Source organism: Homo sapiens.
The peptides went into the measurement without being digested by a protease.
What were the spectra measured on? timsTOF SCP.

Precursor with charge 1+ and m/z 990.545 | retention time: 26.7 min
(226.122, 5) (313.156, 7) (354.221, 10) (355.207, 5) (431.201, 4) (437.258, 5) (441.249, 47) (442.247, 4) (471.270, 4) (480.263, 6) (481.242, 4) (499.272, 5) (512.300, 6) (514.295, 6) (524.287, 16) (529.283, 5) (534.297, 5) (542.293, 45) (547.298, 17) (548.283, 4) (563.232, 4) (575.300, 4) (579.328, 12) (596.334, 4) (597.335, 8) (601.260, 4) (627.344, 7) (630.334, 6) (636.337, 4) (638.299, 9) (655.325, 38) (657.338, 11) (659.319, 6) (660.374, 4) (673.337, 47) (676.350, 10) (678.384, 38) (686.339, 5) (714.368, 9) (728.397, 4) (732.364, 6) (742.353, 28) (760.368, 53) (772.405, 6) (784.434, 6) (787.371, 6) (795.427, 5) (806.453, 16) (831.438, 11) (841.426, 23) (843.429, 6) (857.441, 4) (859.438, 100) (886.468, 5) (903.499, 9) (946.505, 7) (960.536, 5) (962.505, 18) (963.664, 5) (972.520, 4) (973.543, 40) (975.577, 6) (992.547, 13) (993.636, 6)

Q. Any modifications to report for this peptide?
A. No modification to report.

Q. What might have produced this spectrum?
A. SPQKTMSVL
ID confidence: 0.99

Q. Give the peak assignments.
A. b(8) = 859.44, b(7) = 760.37, b(4) = 441.25, b(6) = 673.34, b(5) = 542.29, b(6)-H2O = 655.33, y(6) = 678.38, b(7)-H2O = 742.35, b(8)-H2O = 841.43, y(7) = 806.45, b(5)-H2O = 524.29, a(8) = 831.44, int PQK = 354.22, y(8) = 903.50, b(3) = 313.16, a(7) = 732.36, a(5) = 514.30, int PQ = 226.12, y(8)-NH3 = 886.47, prec-H2O = 972.52, y(6)-H2O = 660.37, b(4)+i = 442.25